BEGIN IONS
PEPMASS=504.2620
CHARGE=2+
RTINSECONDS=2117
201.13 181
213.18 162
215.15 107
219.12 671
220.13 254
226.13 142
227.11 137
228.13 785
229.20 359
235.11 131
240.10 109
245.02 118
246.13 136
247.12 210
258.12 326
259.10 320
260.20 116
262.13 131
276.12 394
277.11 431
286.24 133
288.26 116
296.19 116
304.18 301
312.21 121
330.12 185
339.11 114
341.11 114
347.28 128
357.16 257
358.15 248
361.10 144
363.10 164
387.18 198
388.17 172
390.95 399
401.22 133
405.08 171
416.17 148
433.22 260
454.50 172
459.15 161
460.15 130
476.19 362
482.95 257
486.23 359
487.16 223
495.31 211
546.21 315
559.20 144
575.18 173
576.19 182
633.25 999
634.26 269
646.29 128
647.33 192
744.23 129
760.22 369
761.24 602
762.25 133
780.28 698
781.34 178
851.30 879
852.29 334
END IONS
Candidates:
1. GVAFSLEER (tentative, 50%)
2. GVAFSIEER (tentative, 50%)
Assigned peaks under the best match:
633.25  y5
851.30  y7
228.13  b3
780.28  y6
390.95  y6^2+
852.29  y7 isotope
546.21  y4
304.18  y2
634.26  y5 isotope
433.22  y3
357.16  b4-H2O
495.31  prec-H2O^2+
781.34  y6 isotope
575.18  b6

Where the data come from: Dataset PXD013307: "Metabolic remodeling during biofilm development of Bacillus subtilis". The sample is from Bacillus subtilis subsp. subtilis NCIB 3610 = ATCC 6051 = DSM 10. Sample details: strain: NCIB 3610; material: pellicle biofilm cells; time: 28 h. Enzymatic digestion was performed using trypsin. Note that fragmentation was by HCD. Fragment masses are of low resolution, good to about 0.5 m/z.